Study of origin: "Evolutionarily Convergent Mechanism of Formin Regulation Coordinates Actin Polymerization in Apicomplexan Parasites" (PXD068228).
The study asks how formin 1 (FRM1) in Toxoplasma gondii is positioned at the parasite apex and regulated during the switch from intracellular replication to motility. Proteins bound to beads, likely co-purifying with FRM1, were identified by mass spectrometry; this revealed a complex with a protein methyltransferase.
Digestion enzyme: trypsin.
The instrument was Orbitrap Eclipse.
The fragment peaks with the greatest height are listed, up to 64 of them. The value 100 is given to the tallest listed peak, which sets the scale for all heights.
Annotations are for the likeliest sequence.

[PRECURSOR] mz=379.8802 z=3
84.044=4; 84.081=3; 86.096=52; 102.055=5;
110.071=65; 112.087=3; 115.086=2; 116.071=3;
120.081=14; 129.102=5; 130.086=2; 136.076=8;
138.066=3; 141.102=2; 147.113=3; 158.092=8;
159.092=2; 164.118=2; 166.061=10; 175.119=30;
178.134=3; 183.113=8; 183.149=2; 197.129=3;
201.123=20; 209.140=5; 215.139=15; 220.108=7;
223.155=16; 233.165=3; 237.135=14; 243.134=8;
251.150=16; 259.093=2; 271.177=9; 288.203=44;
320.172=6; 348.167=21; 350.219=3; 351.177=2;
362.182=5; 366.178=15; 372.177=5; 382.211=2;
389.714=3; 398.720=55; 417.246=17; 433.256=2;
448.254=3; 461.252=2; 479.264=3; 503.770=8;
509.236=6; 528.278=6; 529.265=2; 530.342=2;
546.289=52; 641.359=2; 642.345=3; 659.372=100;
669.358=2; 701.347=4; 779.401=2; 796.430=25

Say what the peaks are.
y1 +R at 175.12 | y2 +L at 288.20 | y3 +E at 417.25 | y4 +E at 546.29 | y5 +L at 659.37 | y6 +H at 796.43 | y6^2+ at 398.72 | y7^2+ +V at 448.25 | b2 +LE at 243.13 | b4 +VH at 479.26 | y1-NH3 at 158.09 | y2-NH3 at 271.18 | y4-H2O at 528.28 | y4-NH3 at 529.27 | y5-H2O at 641.36 | y5-NH3 at 642.35 | y6-NH3 at 779.40 | y6-H2O^2+ at 389.71 | y8-H2O^2+ at 503.77 | b4-H2O at 461.25 | a2 at 215.14 | int. VH-CO at 209.14 | int. HL-CO at 223.16 | int. VH at 237.14 | int. HL at 251.15 | int. EE at 259.09 | int. EVH-H2O at 348.17 | int. VHL at 350.22 | int. EVH at 366.18 | int. LEE at 372.18 | int. HLEE at 509.24 | E-H2O immonium at 84.04 | L/I immonium at 86.10 | E immonium at 102.06 | H immonium at 110.07 | R-NH3 immonium at 112.09

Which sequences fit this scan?
LEVHLEELR (high)

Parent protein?
Chorein N-terminal domain-containing protein (TGME49_291180, S8F0C5), residues 1444 to 1452.

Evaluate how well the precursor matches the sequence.
From the calculated m/z, 379.8803, an error of -0.2 ppm follows.

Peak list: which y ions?
y1, y2, y3, y4, y5, y6 and y7.

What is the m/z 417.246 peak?
Ion y3 is the peak at m/z 417.246: the last 3 residues (ELR), charge 1+.